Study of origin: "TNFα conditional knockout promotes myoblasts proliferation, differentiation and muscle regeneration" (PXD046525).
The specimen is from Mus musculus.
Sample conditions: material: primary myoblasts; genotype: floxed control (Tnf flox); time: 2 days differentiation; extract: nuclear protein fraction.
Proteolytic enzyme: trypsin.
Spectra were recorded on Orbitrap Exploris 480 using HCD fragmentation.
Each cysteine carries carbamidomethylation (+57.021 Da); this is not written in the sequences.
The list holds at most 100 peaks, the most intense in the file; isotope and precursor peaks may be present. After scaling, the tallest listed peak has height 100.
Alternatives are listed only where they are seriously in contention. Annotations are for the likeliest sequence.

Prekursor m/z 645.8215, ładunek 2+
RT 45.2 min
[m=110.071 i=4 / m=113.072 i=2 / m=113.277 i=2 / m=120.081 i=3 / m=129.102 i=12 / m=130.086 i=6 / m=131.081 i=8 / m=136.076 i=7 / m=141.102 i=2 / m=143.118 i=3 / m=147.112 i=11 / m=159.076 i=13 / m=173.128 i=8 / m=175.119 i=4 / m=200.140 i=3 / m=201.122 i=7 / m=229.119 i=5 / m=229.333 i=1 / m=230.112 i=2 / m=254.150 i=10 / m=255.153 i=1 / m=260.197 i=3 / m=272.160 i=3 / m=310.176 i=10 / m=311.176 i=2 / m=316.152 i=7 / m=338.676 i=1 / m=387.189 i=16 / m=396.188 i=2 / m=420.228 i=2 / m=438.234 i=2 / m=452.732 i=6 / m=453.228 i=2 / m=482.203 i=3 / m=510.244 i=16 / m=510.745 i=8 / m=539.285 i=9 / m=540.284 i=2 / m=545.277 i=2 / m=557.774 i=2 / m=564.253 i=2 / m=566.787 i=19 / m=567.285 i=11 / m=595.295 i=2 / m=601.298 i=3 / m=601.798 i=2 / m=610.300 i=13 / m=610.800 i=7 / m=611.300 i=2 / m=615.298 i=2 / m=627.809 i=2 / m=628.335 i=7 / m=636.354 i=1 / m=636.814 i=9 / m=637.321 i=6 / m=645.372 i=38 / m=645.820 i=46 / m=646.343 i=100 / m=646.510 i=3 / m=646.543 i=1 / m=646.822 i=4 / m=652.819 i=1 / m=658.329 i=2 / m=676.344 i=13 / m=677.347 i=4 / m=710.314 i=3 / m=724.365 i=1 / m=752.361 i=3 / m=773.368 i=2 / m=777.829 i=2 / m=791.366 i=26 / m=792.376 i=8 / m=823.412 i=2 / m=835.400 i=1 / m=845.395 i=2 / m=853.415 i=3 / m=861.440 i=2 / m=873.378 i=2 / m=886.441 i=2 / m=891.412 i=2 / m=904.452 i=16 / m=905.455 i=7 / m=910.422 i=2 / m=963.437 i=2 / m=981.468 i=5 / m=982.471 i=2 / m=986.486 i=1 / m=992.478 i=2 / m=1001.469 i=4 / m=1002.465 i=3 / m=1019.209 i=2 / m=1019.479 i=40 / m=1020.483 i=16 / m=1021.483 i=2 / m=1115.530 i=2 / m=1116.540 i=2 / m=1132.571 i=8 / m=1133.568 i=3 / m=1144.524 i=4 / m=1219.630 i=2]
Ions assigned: 147.112 [y_1] | 310.176 [y_2] | 438.234 [y_3] | 539.285 [y_4] | 676.344 [y_5] | 338.676 [y_5(2+)] | 791.366 [y_6] | 396.188 [y_6(2+)] | 904.452 [y_7] | 452.732 [y_7(2+)] | 1019.479 [y_8] | 510.244 [y_8(2+)] | 1132.571 [y_9] | 566.787 [y_9(2+)] | 610.300 [y_10(2+)] | 159.076 [b_2] | 272.160 [b_3] | 387.189 [b_4] | 615.298 [b_6] | 752.361 [b_7] | 853.415 [b_8] | 981.468 [b_9] | 1144.524 [b_10] | 129.102 [y_1-18] | 130.086 [y_1-17] | 658.329 [y_5-18] | 773.368 [y_6-18] | 886.441 [y_7-18] | 1001.469 [y_8-18] | 1115.530 [y_9-17] | 557.774 [y_9-18(2+)] | 601.298 [y_10-18(2+)] | 254.150 [b_3-18] | 835.400 [b_8-18] | 963.437 [b_9-18] | 564.253 [b_10-17(2+)] | 131.081 [a_2] | 724.365 [a_7] | 1116.540 [a_10] | 636.814 [precursor-18(2+)] | 645.820 [precursor(2+)] | 173.128 [int SI-28] | 201.122 [int SI] | 229.119 [int ID] | 230.112 [int TQ] | 316.152 [int SID] | 482.203 [int DHTQ] | 110.071 [imm H] | 136.076 [imm Y] | 255.153 [b_3-18 13C] | 510.745 [y_8(2+) 13C] | 540.284 [y_4 13C] | 567.285 [y_9(2+) 13C] | 601.798 [y_10-18(2+) 13C] | 610.800 [y_10(2+) 13C] | 611.300 [y_10(2+) 13C2] | 637.321 [precursor-18(2+) 13C] | 677.347 [y_5 13C] | 792.376 [y_6 13C] | 905.455 [y_7 13C] | 982.471 [b_9 13C] | 1002.465 [y_8-18 13C] | 1020.483 [y_8 13C] | 1021.483 [y_8 13C2] | 1133.568 [y_9 13C]
Possible identities:
* ASIDIDHTQYK (very high)
Formula: C56H87N15O20 | Calculated mass: 1289.6252 Da | Error: +2.5 ppm | Bonds covered: 10 of 10 | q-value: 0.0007 | Protein match: Myosin-3 (Myh3, P13541) | Organism: Mus musculus | Neutral mass: 1289.628 Da | Specificity: one end was not made by the enzyme